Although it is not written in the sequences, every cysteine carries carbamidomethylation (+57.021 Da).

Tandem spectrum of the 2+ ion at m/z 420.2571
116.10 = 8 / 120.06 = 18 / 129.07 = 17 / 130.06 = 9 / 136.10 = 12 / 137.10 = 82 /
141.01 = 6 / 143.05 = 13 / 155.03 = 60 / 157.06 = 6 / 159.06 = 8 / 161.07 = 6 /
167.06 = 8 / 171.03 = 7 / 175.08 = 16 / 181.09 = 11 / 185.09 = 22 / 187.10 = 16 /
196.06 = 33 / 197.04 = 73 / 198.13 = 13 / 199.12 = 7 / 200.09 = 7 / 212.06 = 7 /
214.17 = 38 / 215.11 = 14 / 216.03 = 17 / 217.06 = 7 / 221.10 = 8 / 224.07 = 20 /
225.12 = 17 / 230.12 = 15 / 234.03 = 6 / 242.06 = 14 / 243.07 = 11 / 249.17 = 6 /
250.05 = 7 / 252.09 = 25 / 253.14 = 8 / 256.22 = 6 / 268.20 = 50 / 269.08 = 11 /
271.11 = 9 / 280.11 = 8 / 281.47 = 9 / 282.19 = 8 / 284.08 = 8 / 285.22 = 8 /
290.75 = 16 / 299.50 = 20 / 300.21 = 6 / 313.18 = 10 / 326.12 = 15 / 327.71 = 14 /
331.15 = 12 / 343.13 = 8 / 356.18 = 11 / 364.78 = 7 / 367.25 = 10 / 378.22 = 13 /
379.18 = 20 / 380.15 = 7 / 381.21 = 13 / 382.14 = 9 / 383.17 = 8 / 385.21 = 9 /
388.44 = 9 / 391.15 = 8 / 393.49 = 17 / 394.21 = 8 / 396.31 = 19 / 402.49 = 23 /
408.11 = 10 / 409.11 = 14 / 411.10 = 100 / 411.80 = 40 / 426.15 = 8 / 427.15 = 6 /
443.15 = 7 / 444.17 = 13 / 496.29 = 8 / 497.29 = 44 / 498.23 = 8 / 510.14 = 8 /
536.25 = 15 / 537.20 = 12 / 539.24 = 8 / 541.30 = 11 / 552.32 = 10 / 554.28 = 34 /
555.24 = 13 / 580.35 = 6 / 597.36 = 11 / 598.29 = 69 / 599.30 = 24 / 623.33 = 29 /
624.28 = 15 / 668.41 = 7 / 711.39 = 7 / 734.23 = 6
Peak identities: 155.03: y1+ +K(+8.01); 268.20: y2+ +L; 396.31: y3+ +Q; 497.29: y4+ +T; 249.17: y4++; 598.29: y5+ +T; 711.39: y6+ +L; 242.06: b2+ +QL; 343.13: b3+ +T; 444.17: b4+ +T; 137.10: y1-H2O+; 378.22: y3-H2O+; 580.35: y5-H2O+; 224.07: b2-H2O+; 326.12: b3-NH3+; 426.15: b4-H2O+; 554.28: b5-H2O+; 668.41: b6-NH3+; 214.17: a2+; 411.10: precursor-H2O++; 498.23: y4+ isotope; 599.30: y5+ isotope
Candidates, best first:
1. QLTTQLK(+8.01) (secure, 99%)
Theoretical neutral mass: 838.5004 Da
Mass error: -0.9 ppm
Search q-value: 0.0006
From protein: Protein GCN20 (GCN20, P43535)
Residues: 76-82
Neutral mass: 838.500 Da
Order not shown by the fragments: none

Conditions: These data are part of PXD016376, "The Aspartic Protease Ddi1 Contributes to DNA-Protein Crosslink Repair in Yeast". Species: Saccharomyces cerevisiae. The sample: material: chromatin fraction. Digestion protease: trypsin. The peptide ions were fragmented by HCD; the mass spectrometer was Orbitrap Fusion. The fragment scans are low resolution (about ±0.5 m/z).